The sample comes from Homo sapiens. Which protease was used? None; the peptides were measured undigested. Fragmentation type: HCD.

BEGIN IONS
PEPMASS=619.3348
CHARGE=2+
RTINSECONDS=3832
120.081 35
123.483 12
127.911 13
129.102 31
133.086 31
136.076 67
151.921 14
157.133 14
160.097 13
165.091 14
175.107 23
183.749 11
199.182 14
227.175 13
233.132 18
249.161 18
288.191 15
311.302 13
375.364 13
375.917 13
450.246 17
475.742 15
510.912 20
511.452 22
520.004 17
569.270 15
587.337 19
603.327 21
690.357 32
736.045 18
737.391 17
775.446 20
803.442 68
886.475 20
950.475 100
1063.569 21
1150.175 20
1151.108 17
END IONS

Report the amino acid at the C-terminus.
The residue is valine (V).

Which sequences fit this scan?
RIFGESIM[+15.9949]IGV, probability 0.99

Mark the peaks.
120.081 F immonium | 175.107 y2 | 288.191 y3 | 475.742 b8²⁺ | 587.337 precursor-CH4SO²⁺ | 603.327 b5 | 690.357 b6 | 775.446 a7 | 803.442 b7 | 886.475 b8-CH4SO | 950.475 b8 | 1063.569 b9

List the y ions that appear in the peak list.
y2 and y3.

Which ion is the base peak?
m/z 950.475 is assigned as b8, that is, the first 8 residues (RIFGESIM), charge 1+.